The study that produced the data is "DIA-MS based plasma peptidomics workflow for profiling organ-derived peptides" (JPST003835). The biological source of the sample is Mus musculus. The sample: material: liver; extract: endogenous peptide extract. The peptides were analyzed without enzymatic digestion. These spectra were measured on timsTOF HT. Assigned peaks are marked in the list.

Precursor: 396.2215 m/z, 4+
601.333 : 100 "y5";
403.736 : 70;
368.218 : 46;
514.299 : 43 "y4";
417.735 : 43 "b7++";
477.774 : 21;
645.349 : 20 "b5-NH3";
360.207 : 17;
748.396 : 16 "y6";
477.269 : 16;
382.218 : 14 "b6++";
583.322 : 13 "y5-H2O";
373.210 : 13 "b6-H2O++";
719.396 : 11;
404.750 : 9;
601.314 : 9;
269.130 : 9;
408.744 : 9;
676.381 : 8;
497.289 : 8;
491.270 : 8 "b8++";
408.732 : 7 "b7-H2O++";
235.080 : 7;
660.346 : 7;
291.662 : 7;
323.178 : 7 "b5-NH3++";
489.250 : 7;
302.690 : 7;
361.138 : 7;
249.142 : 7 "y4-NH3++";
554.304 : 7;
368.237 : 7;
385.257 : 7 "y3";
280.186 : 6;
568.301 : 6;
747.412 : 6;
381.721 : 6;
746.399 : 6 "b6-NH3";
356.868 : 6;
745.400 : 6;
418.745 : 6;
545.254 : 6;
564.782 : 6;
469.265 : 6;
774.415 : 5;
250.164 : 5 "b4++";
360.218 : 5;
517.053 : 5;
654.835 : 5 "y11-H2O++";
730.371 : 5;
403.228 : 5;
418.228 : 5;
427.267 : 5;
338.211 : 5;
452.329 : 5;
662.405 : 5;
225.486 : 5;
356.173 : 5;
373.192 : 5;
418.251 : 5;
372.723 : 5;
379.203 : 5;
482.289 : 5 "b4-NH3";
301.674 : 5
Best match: RVRSYTAFSERPL (90%)
Modified residues: none | Molecular formula: C70H112N22O20 | Calculated mass: 1580.8423 Da | Mass error: +9.2 ppm | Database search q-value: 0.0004 | Source protein: F-box only protein 9 (Fbxo9, Q8BK06) | Position in protein: 425-437 | Protein's organism: Mus musculus | Neutral mass: 1580.857 Da | Order not fixed by the main ion series: R1-S4, Y5-T6, R11-L13